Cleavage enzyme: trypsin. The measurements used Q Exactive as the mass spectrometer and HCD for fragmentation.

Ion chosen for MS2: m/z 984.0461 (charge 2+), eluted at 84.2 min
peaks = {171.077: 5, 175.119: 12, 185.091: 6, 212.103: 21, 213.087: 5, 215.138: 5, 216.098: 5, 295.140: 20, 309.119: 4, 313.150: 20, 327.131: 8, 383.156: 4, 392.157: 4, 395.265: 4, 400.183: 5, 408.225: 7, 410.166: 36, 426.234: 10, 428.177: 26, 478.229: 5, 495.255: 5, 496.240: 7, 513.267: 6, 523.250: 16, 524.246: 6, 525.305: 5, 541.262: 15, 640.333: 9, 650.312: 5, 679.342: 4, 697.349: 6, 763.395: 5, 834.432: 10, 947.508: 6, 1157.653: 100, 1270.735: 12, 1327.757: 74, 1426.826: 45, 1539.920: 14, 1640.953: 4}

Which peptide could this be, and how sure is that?
* DPNTLVGLPLIALCQMLR (prob. 0.99)

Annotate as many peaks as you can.
y1 (175.119), a2 (185.091), internal-PN (212.103), b2 (213.087), internal-TL (215.138), internal-NT (216.098), internal-PNT-H2O (295.140), b3-H2O (309.119), internal-PNT (313.150), b3 (327.131), internal-PLIA (395.265), a4 (400.183), b4-H2O (410.166), internal-PNTL (426.234), b4 (428.177), a5 (513.267), b5-H2O (523.250), internal-PNTLV (525.305), b5 (541.262), b6 (640.333), y5 (650.312), b7-H2O (679.342), b7 (697.349), y6 (763.395), y7 (834.432), y8 (947.508), y10 (1157.653), y11 (1270.735), y12 (1327.757), y13 (1426.826), y14 (1539.920), y15 (1640.953)

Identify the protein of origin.
7-methyl-GTP pyrophosphatase (yceF, P58626), residues 168 to 185.

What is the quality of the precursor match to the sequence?
The calculated m/z comes out at 984.0445, for an error of +1.7 ppm.

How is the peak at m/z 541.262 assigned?
m/z: 541.262 | Ion: b5 | Description: the first 5 residues (DPNTL), charge 1+

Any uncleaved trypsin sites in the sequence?
None present.